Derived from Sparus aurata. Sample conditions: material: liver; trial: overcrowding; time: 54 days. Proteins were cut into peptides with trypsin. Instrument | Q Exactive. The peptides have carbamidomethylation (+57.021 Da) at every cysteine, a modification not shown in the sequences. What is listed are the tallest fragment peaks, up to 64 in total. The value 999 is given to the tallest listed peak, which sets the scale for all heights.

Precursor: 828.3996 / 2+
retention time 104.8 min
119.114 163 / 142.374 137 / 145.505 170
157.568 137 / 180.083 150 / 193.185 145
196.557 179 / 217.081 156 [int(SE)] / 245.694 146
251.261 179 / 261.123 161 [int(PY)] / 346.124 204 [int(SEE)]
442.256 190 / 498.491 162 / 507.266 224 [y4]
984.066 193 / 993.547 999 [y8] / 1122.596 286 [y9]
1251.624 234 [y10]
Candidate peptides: {"STSEEEPYLIFANR": 0.90}
Elemental formula: C73H110N18O26 | Calculated mass: 1654.7839 Da | Intensity explained: 54% | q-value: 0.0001 | From protein: LDL receptor related protein 1 (LRP1, A0A671UYE3) | Protein positions: 3051-3064